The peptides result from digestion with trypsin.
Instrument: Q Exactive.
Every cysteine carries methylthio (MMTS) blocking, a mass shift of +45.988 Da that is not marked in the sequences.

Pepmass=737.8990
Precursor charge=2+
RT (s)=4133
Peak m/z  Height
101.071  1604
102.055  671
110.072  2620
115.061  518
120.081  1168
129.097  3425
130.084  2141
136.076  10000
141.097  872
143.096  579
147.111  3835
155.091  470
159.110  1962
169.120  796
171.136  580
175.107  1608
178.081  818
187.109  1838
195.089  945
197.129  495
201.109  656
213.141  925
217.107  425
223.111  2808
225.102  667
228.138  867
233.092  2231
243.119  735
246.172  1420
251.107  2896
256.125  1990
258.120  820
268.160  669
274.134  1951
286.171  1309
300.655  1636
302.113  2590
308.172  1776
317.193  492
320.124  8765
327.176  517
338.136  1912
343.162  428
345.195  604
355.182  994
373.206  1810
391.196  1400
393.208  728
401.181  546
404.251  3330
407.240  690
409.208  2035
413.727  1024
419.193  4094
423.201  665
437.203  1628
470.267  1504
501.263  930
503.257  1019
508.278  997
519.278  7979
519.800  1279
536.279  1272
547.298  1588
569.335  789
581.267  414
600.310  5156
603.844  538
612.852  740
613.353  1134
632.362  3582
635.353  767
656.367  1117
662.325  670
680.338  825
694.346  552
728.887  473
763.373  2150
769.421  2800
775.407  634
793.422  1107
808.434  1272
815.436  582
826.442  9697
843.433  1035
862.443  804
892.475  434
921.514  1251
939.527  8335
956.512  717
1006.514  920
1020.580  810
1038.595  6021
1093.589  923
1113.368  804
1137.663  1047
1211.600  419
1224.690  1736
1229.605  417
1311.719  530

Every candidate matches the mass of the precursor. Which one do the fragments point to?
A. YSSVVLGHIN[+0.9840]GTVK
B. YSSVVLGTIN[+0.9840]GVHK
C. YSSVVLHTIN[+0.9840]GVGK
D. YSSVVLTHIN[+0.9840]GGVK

A fits best.

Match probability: 99%
Assignments: 110.072 [imm. H]; 130.084 [y(1)-17]; 136.076 [imm. Y]; 147.111 [y(1)]; 187.109 [SV internal]; 195.089 [GH internal]; 233.092 [b(2)-18]; 308.172 [LGH internal]; 320.124 [b(3)-18]; 338.136 [b(3)]; 373.206 [SSVV internal]; 404.251 [y(4)]; 407.240 [VLGH internal]; 409.208 [a(4)]; 413.727 [y(8)^2]; 419.193 [b(4)-18]; 423.201 [GHIN[+0.9840] internal]; 437.203 [b(4)]; 470.267 [y(9)^2]; 501.263 [y(5)-18]; 519.278 [y(5)]; 519.800 [y(10)^2]; 569.335 [y(11)^2]; 603.844 [y(12)-18^2]; 612.852 [y(12)^2]; 632.362 [y(6)]; 656.367 [y(13)^2]; 728.887 [parent-18^2]; 769.421 [y(7)]; 808.434 [y(8)-18]; 815.436 [a(8)]; 826.442 [y(8)]; 843.433 [b(8)]; 921.514 [y(9)-18]; 939.527 [y(9)]; 956.512 [b(9)]; 1020.580 [y(10)-18]; 1038.595 [y(10)]; 1137.663 [y(11)]; 1211.600 [b(12)-18]; 1224.690 [y(12)]; 1229.605 [b(12)]; 1311.719 [y(13)]